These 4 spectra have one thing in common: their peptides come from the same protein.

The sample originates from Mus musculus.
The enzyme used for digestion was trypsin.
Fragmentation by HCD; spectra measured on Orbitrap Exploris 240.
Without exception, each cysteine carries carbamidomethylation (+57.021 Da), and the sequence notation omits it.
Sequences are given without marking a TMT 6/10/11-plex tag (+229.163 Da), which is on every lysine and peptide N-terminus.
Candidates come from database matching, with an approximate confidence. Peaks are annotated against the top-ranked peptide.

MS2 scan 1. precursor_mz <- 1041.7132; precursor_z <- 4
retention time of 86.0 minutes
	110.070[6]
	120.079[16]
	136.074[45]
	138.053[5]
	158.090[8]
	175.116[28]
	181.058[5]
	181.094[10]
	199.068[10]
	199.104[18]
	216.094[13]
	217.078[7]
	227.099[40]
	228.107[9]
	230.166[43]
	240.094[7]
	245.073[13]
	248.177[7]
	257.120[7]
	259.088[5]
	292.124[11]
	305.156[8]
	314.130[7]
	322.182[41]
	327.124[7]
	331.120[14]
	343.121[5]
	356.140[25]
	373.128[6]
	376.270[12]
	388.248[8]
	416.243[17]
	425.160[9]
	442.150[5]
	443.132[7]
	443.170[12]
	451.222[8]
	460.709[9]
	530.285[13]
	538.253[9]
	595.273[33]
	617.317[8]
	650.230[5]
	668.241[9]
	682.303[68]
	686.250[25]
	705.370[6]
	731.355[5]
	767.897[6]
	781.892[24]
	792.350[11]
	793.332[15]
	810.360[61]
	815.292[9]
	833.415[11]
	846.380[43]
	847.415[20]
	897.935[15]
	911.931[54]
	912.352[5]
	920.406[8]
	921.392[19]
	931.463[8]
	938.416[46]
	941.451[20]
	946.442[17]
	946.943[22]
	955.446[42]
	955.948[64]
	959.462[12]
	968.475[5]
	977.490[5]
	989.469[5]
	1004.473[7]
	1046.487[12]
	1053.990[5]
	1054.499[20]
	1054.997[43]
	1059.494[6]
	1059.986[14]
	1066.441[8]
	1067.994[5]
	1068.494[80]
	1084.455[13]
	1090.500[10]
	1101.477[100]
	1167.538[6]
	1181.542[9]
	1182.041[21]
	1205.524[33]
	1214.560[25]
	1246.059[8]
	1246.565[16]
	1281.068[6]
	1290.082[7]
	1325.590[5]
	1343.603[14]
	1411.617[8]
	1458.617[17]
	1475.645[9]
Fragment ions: 175.116 = y1 +R, 322.182 = y2 +F, 451.222 = y3 +E, 538.253 = y4 +S, 595.273 = y5 +G, 682.303 = y6 +S, 810.360 = y7 +Q, 938.416 = y8 +Q, 1101.477 = y9 +Y, 1214.560 = y10 +I, 1343.603 = y11 +E, 1458.617 = y12 +D, 416.243 = b1 +W, 530.285 = b2 +N, 617.317 = b3 +S, 731.355 = b4 +N, 846.380 = b5 +D, 959.462 = b6 +L, 1090.500 = b7 +M, 1205.524 = b8 +D, 781.892 = b9^2 +K, 847.415 = b10^2 +M, 911.931 = b11^2 +E, 955.446 = b12^2 +S, 1068.494 = b14^2 +PE, 1181.542 = b16^2 +PE, 1246.059 = b17^2 +E, 1475.645 = b21^2, 158.090 = y1-NH3, 305.156 = y2-NH3, 792.350 = y7-H2O, 793.332 = y7-NH3, 920.406 = y8-H2O, 921.392 = y8-NH3, 460.709 = y8-H2O^2, 1084.455 = y9-NH3, 1325.590 = y11-H2O, 941.451 = b6-H2O, 946.442 = b12-H2O^2, 946.943 = b12-NH3^2, 1059.494 = b14-H2O^2, 1059.986 = b14-NH3^2, 1281.068 = b18-NH3^2, 388.248 = a1, 931.463 = a6, 199.068 = int. ES-H2O, 199.104 = int. PE-CO, 216.094 = int. SQ, 217.078 = int. ES, 227.099 = int. PE, 245.073 = int. DE, 257.120 = int. QQ, 259.088 = int. EE, 292.124 = int. YQ, 314.130 = int. ESP, 331.120 = int. SQD, 356.140 = int. EPE, 373.128 = int. QDE, 443.170 = int. ESPE, 686.250 = int. PEESQD, 705.370 = int. KMES, 120.079 = imm F, 136.074 = imm Y, 230.166 = whole tag, 955.948 = b12^2 iso1, 1182.041 = b16^2 iso1, 1246.565 = b17^2 iso1
Proposed sequence: WNSNDLMDKMESPEPEESQDEIYQQSGSEFR
Certainty: confident

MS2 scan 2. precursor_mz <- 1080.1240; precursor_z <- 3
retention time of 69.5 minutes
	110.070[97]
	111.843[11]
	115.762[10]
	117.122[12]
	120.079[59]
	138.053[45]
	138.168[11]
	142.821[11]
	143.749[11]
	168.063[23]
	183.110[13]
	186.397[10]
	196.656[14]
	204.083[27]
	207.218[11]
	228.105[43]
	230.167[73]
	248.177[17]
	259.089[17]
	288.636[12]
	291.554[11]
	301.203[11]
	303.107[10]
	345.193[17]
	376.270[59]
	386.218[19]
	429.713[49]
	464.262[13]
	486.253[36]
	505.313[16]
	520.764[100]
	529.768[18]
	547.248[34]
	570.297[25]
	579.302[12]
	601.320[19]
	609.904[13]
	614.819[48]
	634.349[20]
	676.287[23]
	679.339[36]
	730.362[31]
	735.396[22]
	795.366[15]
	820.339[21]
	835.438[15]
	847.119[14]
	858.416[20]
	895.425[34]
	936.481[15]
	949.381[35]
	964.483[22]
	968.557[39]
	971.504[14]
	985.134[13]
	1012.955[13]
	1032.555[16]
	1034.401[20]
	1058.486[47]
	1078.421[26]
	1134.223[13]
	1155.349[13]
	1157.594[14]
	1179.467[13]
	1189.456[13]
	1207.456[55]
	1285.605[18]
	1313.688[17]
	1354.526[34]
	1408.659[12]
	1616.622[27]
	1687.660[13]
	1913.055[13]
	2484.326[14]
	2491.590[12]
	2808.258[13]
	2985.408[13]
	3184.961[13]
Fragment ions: 376.270 = y1 +K, 505.313 = y2 +E, 634.349 = y3 +E, 735.396 = y4 +T, 895.425 = y5 +C, 1058.486 = y6 +Y, 1285.605 = y8 +NL, 345.193 = b1 +D, 547.248 = b3 +SD, 676.287 = b4 +E, 820.339 = b6 +GS, 949.381 = b7 +E, 1078.421 = b8 +E, 1207.456 = b9 +E, 1354.526 = b10 +F, 1616.622 = b12 +FD, 1687.660 = b13 +A, 1034.401 = b16^2 +HEN, 1189.456 = b9-H2O, 1179.467 = a9, 110.070 = imm H, 120.079 = imm F, 230.167 = whole tag
Proposed sequence: DSDEGSEEEFFDAHENLYCTEEK
Certainty: confident

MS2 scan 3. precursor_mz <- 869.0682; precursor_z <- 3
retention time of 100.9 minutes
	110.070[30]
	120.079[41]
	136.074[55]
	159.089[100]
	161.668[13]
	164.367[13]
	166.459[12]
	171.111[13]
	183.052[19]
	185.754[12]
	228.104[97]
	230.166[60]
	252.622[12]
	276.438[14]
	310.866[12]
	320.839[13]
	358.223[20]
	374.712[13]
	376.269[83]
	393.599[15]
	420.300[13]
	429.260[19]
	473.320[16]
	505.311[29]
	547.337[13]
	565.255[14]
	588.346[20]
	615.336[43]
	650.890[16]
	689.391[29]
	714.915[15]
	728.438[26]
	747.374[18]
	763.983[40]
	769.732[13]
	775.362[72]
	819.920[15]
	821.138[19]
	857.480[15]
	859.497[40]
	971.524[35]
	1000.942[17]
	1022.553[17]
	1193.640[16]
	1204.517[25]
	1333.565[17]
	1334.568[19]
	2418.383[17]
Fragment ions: 376.269 = y1 +K, 505.311 = y2 +E, 358.223 = b1 +Q, 429.260 = b2 +A, 615.336 = b3 +W, 775.362 = b4 +C, 1204.517 = b7 +WQD, 1333.565 = b8 +E, 588.346 = y3-CH4SO, 689.391 = y4-CH4SO, 859.497 = y6-CH4SO, 1022.553 = y7-CH4SO, 747.374 = a4, 136.074 = imm Y, 159.089 = imm W, 230.166 = whole tag, 1334.568 = b8 iso1
Proposed sequence: QAWCWQDEWYGLTM(+15.99)EK
Certainty: confident

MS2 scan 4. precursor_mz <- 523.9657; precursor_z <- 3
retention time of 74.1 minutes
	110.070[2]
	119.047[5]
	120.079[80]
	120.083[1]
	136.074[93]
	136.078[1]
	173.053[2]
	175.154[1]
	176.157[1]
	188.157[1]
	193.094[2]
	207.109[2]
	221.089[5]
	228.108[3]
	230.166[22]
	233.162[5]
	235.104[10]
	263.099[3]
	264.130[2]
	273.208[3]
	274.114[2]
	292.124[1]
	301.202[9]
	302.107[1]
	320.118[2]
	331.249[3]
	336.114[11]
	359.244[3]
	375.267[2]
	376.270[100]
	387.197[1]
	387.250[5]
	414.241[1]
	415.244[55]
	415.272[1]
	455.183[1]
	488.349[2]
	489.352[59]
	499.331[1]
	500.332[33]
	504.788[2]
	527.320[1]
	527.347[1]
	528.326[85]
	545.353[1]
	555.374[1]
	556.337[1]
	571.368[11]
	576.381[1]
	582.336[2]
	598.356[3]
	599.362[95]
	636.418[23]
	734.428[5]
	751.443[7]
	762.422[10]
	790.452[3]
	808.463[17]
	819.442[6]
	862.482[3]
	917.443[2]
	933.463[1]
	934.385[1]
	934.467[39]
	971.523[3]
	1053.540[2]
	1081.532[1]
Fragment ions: 376.270 = y1 +K, 489.352 = y2 +I, 636.418 = y3 +F, 751.443 = y4 +D, 808.463 = y5 +G, 971.523 = y6 +Y, 301.202 = b1 +A, 415.244 = b2 +N, 528.326 = b3 +L, 599.362 = b4 +A, 762.422 = b5 +Y, 819.442 = b6 +G, 934.467 = b7 +D, 1081.532 = b8 +F, 359.244 = y1-NH3, 790.452 = y5-H2O, 582.336 = b4-NH3, 917.443 = b7-NH3, 273.208 = a1, 387.250 = a2, 500.332 = a3, 571.368 = a4, 734.428 = a5, 1053.540 = a8, 173.053 = int. GD, 193.094 = int. YG-CO, 207.109 = int. AY-CO, 221.089 = int. YG, 235.104 = int. AY, 263.099 = int. DF, 292.124 = int. AYG, 320.118 = int. GDF, 336.114 = int. YGD, 120.079 = imm F, 136.074 = imm Y, 230.166 = whole tag
Proposed sequence: ANLAYGDFIK
Certainty: confident

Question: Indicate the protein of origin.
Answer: Membrane-associated phosphatidylinositol transfer protein 2 (Pitpnm2, Q6ZPQ6).

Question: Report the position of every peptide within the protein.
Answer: QAWCWQDEWYGLTMEK (226-241), DSDEGSEEEFFDAHENLYCTEEK (333-355), WNSNDLMDKMESPEPEESQDEIYQQSGSEFR (363-393), ANLAYGDFIK (532-541).

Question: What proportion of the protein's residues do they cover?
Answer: 80 of 1335 amino acid residues (6%).